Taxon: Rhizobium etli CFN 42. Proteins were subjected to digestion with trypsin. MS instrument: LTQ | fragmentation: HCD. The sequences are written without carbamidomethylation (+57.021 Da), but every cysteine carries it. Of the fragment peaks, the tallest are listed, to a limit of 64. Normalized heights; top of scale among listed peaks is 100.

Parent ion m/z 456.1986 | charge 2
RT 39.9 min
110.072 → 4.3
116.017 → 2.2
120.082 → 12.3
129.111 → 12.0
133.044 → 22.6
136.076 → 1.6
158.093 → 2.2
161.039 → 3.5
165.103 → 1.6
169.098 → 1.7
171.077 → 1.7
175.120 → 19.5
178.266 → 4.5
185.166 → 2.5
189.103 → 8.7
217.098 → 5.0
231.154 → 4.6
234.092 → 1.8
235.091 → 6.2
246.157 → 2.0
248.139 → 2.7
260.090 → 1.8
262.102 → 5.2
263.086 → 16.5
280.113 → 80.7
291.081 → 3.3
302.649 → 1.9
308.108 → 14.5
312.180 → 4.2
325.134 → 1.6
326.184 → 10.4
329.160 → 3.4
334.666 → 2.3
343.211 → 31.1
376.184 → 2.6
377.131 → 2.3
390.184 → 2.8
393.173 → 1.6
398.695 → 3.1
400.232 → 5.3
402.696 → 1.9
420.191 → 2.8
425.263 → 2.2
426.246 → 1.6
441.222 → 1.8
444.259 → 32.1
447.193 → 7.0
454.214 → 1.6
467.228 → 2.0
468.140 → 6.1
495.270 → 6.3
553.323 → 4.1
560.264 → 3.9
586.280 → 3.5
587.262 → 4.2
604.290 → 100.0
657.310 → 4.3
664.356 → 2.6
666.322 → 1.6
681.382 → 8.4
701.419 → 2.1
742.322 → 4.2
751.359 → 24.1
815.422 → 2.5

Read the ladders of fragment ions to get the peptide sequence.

The precursor at m/z 456.1986, charge 2+, has a neutral mass of 910.383 Da.

In the y series, reading runs from the C-terminus and begins at water plus a proton (19.018):
y1 175.120: +156.102 = R
y2 246.157: +71.037 = A
y3 343.211: +97.054 = P
y4 444.259: +101.048 = T
y5 604.290: +160.031 = C(+57.02)
y6 751.359: +147.069 = F
Subtract the last y ion from the whole peptide (MH+): 160.03 = C(+57.02)

b series, N-terminal residue first, counted from a proton (1.007):
b2 308.108: +307.101 = a gap, perhaps C(+57.02) + F
b3 468.140: +160.032 = C(+57.02)

Result: CFCTPAR, 910.379 Da (calculated).

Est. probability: 0.99
Fragment annotation:
| m/z | ion |
|---|---|
| 604.290 | y5+ |
| 280.113 | a2+ |
| 444.259 | y4+ |
| 343.211 | y3+ |
| 751.359 | y6+ |
| 133.044 | a1+ |
| 175.120 | y1+ |
| 308.108 | b2+ |
| 120.082 | F immonium |
| 326.184 | y3-NH3+ |
| 447.193 | precursor-H2O++ |
| 468.140 | b3+ |
| 587.262 | y5-NH3+ |
| 586.280 | y5-H2O+ |
| 376.184 | y6++ |
| 158.093 | y1-NH3+ |
| 246.157 | y2+ |
| 302.649 | y5++ |
| 169.098 | internal PA |
| 426.246 | y4-H2O+ |